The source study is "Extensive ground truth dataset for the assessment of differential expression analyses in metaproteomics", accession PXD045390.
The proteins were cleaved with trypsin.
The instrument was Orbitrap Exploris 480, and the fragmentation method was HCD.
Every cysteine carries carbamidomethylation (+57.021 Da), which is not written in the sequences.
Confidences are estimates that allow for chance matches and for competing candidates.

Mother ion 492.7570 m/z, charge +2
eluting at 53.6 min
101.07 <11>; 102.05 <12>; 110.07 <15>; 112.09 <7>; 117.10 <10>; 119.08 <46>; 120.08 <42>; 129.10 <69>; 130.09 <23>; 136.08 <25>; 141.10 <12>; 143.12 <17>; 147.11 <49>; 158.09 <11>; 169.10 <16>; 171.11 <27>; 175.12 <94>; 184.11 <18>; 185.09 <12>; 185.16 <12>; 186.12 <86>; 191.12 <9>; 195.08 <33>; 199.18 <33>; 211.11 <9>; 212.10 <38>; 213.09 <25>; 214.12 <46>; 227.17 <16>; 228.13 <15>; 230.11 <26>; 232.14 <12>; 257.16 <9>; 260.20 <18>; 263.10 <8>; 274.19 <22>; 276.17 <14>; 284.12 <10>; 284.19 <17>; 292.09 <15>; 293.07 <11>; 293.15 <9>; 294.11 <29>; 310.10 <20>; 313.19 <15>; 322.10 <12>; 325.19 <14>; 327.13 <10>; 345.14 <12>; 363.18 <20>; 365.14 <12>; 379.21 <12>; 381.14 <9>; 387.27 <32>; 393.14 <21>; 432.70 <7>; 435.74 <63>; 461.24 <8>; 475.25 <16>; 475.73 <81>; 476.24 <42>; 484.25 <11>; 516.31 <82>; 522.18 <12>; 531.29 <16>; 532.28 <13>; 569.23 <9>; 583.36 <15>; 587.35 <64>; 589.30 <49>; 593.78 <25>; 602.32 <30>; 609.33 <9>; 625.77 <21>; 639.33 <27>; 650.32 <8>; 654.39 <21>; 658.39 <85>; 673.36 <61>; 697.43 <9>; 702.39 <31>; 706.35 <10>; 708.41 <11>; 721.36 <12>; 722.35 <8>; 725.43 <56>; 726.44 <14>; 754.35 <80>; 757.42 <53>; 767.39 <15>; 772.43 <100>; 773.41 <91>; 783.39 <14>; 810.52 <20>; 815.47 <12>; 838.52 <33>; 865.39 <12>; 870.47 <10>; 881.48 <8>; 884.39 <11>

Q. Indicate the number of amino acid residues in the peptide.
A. It contains 9 residues.

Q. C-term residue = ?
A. R, that is, arginine.

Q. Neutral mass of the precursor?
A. It comes to 983.499 Da, via (m/z − 1.00728) × 2.

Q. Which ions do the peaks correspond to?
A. y1 = 175.12, y2 = 274.19, y3 = 387.27, y4 = 516.31, y5 = 587.35, y6 = 658.39, y7 = 773.41, y8 = 870.47, y8(2+) = 435.74, b2 = 212.10, b3 = 327.13, y1-NH3 = 158.09, y2-NH3 = 257.16, b2-NH3 = 195.08, b3-NH3 = 310.10, b4-NH3 = 381.14, a2 = 184.11, int PDA = 284.12, immonium E = 102.05, immonium R-NH3 = 112.09

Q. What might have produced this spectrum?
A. NPDAAELVR - confident, 99%
Likely interfering peptide: TQDYIMGR, 2+, precursor 492.23. Ions: b2 = 230.11, y2 = 232.14, b3 = 345.14, y3 = 363.18, y5 = 639.33, y6 = 754.35